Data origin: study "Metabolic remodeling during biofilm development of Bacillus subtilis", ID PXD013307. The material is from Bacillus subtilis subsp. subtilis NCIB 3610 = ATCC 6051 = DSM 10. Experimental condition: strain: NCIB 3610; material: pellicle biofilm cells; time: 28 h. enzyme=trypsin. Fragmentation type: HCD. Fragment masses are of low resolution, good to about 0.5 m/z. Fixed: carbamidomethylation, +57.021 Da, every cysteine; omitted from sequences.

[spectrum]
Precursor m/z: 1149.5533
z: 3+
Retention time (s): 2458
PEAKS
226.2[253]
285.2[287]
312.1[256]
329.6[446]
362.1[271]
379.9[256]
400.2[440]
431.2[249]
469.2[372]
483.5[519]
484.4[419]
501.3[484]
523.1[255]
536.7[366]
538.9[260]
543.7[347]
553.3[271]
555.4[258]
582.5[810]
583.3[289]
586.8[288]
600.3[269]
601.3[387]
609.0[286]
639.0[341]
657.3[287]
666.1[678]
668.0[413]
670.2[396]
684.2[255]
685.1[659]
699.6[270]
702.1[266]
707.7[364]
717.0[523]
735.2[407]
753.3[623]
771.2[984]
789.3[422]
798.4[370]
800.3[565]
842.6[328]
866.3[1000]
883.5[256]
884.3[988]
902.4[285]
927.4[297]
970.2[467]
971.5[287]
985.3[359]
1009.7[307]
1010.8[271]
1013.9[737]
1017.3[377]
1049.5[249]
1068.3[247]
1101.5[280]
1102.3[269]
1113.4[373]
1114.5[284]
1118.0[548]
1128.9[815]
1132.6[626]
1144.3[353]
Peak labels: 431.2 (y3) | 684.2 (y11++) | 1017.3 (y16++) | 685.1 (b7) | 800.3 (b8) | 970.2 (b10) | 1101.5 (b11) | 707.7 (b14++) | 1132.6 (b21++) | 312.1 (b3-NH3)
Leading candidate: KAEEAGVDAVMLVTPYYNKPSQEGM[+15.9949]YQHFK
Assignment confidence: fairly confident
Molecular formula: C154H232N38O48S2
Calculated monoisotopic mass: 3445.6323 Da
Explained intensity: 16%
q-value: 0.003
Source protein: 4-hydroxy-tetrahydrodipicolinate synthase (dapA, Q04796)
Species: Bacillus subtilis
Precursor neutral mass: 3445.638 Da